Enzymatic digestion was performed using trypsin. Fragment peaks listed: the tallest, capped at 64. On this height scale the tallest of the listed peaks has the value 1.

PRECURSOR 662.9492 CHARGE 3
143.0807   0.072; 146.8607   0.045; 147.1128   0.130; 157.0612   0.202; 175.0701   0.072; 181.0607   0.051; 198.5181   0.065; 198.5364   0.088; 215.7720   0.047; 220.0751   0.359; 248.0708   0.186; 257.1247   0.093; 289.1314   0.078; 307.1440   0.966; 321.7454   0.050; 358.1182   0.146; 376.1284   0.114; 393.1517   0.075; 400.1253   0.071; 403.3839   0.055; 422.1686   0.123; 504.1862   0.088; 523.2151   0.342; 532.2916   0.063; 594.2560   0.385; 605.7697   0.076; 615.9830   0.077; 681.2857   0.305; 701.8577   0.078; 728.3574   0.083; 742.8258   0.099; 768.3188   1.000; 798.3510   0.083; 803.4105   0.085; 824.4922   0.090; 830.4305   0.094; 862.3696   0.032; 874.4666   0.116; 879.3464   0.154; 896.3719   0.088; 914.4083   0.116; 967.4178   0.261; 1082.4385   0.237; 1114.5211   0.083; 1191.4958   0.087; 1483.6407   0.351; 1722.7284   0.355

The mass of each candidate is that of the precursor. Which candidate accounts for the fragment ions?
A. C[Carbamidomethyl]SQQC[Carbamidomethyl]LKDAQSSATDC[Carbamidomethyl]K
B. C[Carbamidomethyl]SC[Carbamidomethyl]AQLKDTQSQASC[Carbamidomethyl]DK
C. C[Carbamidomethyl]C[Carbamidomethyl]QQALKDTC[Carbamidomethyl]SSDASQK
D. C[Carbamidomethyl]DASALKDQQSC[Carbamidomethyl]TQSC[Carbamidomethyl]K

Answer: A
Matched b and y ion counts: 15 for A, 3 for B, 1 for C and 2 for D.

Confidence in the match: 0.99
Matched peaks: 147.1128 -> y1 | 307.1440 -> y2 | 422.1686 -> y3 | 523.2151 -> y4 | 594.2560 -> y5 | 681.2857 -> y6 | 768.3188 -> y7 | 896.3719 -> y8 | 967.4178 -> y9 | 1082.4385 -> y10 | 605.7697 -> y11^2 | 1483.6407 -> y13 | 248.0708 -> b2 | 376.1284 -> b3 | 504.1862 -> b4 | 289.1314 -> y2-H2O | 879.3464 -> y8-NH3 | 1722.7284 -> y15-NH3 | 358.1182 -> b3-H2O | 220.0751 -> a2 | 157.0612 -> int. SS-H2O | 175.0701 -> int. SS | 257.1247 -> int. QQ